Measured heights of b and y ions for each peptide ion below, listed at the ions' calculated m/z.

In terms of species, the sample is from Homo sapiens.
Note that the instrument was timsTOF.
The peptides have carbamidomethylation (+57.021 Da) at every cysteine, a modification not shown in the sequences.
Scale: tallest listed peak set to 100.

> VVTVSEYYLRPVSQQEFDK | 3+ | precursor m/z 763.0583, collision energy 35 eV
```
300.192 : 75 b3
409.208 : 12 y3
486.292 : 48 b5
538.251 : 17 y4
539.264 : 39 y9^2
605.827 : 50 b10^2
666.309 : 36 y5
673.857 : 46 y11^2
755.388 : 36 y12^2
778.398 : 28 b7
836.920 : 42 y13^2
881.400 : 37 y7
901.441 : 32 y14^2
944.957 : 91 y15^2
994.492 : 29 y16^2
1013.518 : 10 b17^2
1045.016 : 100 y17^2
1077.521 : 9 y9
```

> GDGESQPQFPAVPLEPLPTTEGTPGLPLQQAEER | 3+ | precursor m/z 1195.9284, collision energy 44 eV
```
437.225 : 39 y7^2
485.751 : 90 y8^2
574.210 : 63 b6
619.330 : 72 y11^2
632.300 : 36 y5
698.365 : 7 y13^2
760.358 : 24 y6
762.886 : 91 y14^2
799.322 : 23 b8
813.410 : 39 y15^2
873.442 : 47 y7
912.460 : 42 y17^2
946.390 : 51 b9
970.495 : 58 y8
1017.529 : 44 y19^2
1043.443 : 33 b10
1138.592 : 25 y21^2
1187.118 : 100 y22^2
1213.548 : 41 b12
1236.653 : 26 y23^2
1237.654 : 15 y11
1320.698 : 34 y25^2
1395.723 : 12 y13
1506.787 : 18 y28^2
1552.728 : 20 b15
```

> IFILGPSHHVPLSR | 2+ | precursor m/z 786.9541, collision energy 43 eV
```
261.160 : 68 b2
374.244 : 54 b3
472.288 : 100 y4
571.356 : 90 y5
708.415 : 86 y6
728.434 : 29 b7
845.474 : 65 y7
865.493 : 58 b8
932.506 : 21 y8
1002.552 : 71 b9
1029.559 : 18 y9
1086.580 : 52 y10
1199.664 : 51 y11
1311.757 : 9 b12
```

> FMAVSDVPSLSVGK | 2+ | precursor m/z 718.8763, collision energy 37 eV
```
279.116 : 100 b2
350.153 : 65 b3
390.235 : 5 y4
503.319 : 38 y5
590.351 : 45 y6
651.281 : 28 b6
687.404 : 51 y7
750.349 : 30 b7
786.472 : 98 y8
901.499 : 18 y9
988.531 : 76 y10
1087.599 : 70 y11
1158.636 : 36 y12
```

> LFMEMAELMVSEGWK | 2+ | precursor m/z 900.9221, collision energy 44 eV
```
261.160 : 76 b2
390.214 : 58 y3
392.200 : 93 b3
519.256 : 71 y4
521.243 : 79 b4
606.288 : 92 y5
652.283 : 65 b5
705.357 : 27 y6
723.320 : 49 b6
836.397 : 100 y7
852.363 : 87 b7
949.481 : 48 y8
965.447 : 19 b8
1078.524 : 26 y9
1149.561 : 23 y10
1280.601 : 58 y11
```

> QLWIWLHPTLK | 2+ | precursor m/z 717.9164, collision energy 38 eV
```
361.245 : 35 y3
428.229 : 35 b3
458.297 : 100 y4
541.313 : 34 b4
595.356 : 38 y5
708.440 : 32 y6
727.393 : 57 b5
894.520 : 36 y7
977.536 : 51 b7
1007.604 : 34 y8
1193.683 : 15 y9
1306.767 : 26 y10
```

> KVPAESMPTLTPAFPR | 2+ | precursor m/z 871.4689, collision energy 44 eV
```
525.303 : 12 b5
587.330 : 100 y5
688.378 : 63 y6
743.376 : 64 b7
801.462 : 59 y7
902.509 : 43 y8
999.562 : 80 y9
1217.635 : 86 y11
```

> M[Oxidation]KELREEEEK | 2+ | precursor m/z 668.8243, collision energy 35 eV
```
276.155 : 100 y2
534.241 : 13 y4
932.468 : 45 y7
1061.493 : 34 b8
1061.511 : 52 y8
1190.536 : 31 b9
```

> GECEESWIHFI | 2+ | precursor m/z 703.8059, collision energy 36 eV
```
279.170 : 30 y2
347.102 : 70 b3
416.229 : 100 y3
476.145 : 38 b4
529.313 : 77 y4
605.187 : 53 b5
692.219 : 33 b6
715.393 : 52 y5
802.425 : 41 y6
931.467 : 66 y7
1060.510 : 55 y8
1128.442 : 41 b9
1220.541 : 34 y9
```

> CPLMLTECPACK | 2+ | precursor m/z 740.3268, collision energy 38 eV
```
307.143 : 93 y2
371.175 : 92 b3
378.181 : 61 y3
475.233 : 56 y4
502.215 : 67 b4
615.299 : 100 b5
635.264 : 76 y5
716.347 : 68 b6
764.307 : 59 y6
845.390 : 55 b7
865.354 : 74 y7
978.438 : 68 y8
1109.479 : 33 y9
```

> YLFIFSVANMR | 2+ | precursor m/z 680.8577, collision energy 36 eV
```
277.155 : 67 b2
306.159 : 18 y2
420.202 : 19 y3
424.223 : 48 b3
491.239 : 84 y4
537.307 : 26 b4
590.308 : 8 y5
677.340 : 53 y6
684.376 : 16 b5
824.408 : 100 y7
937.492 : 64 y8
1084.561 : 29 y9
```

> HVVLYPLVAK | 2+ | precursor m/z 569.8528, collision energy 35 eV
```
237.135 : 19 b2
336.203 : 44 b3
430.302 : 8 y4
449.287 : 49 b4
527.355 : 24 y5
612.350 : 100 b5
690.419 : 94 y6
709.403 : 56 b6
803.503 : 46 y7
822.487 : 79 b7
902.571 : 62 y8
921.556 : 44 b8
1001.639 : 45 y9
```